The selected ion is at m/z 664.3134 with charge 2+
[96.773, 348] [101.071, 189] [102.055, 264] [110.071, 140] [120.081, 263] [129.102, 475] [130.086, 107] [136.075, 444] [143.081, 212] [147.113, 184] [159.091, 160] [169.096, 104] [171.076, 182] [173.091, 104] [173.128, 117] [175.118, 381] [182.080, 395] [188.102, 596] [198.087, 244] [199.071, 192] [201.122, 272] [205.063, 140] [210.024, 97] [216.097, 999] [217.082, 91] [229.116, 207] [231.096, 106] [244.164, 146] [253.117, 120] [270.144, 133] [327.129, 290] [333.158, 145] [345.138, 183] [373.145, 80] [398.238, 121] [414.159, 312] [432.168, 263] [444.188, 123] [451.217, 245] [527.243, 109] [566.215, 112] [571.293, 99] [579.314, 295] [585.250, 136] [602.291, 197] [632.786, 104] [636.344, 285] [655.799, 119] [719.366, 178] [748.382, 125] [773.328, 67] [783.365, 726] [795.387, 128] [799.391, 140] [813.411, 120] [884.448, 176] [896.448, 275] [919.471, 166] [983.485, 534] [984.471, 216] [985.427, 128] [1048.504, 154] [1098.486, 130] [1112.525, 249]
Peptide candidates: {"NTESLGM(+15.99)KPTAY": "99%"}
Chemical formula: C56H90N14O21S
Bonds covered: 8 of 11
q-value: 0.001
Matched peaks: immonium E 102.055 | immonium Y 136.075 | internal TA 173.091 | internal SL-CO 173.128 | y(1) 182.080 | a(2) 188.102 | b(2)-H2O 198.087 | b(2)-NH3 199.071 | internal SL 201.122 | internal GM(+15.99) 205.063 | b(2) 216.097 | internal ES 217.082 | internal TE 231.096 | y(2) 253.117 | internal PTA 270.144 | b(3)-H2O 327.129 | internal GM(+15.99)K 333.158 | b(3) 345.138 | internal KPTA 398.238 | b(4)-H2O 414.159 | b(4) 432.168 | y(4) 451.217 | b(5)-H2O 527.243 | y(5) 579.314 | b(6)-NH3 585.250 | prec-NH3^2 655.799 | y(7)-CH4SO 719.366 | y(7) 783.365 | b(8)-CH4SO 813.411 | y(8) 896.448 | y(9) 983.485 | y(10) 1112.525

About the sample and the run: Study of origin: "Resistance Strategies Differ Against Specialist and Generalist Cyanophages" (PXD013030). For digestion, trypsin was used. For these measurements the instrument was Q Exactive and fragmentation was done by HCD.